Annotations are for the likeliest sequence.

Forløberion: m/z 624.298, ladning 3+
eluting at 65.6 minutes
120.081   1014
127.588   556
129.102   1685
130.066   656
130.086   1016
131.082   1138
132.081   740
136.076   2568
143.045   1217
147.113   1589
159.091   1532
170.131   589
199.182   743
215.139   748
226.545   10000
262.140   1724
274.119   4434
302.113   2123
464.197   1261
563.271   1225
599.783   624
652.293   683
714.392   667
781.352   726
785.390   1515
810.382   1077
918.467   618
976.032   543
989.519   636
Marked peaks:
147.113: y1
262.140: y2
464.197: y4
563.271: y5
918.467: y8
785.390: y14^2
302.113: b2
129.102: y1-H2O
130.086: y1-NH3
274.119: a2
159.091: imm W
Proposed peptide: DWLESQGHELIVSDDK
Posterior probability: 0.90
Modifications: none
Matched intensity: 43%
Bonds covered: 6 of 15
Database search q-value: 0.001
Precursor neutral mass: 1869.872 Da

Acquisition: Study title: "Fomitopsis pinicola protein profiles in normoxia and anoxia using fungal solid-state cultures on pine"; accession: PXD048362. Species sampled: Fomitopsis pinicola. Protein digestion was performed with trypsin. Instrument of acquisition: Orbitrap Exploris 480.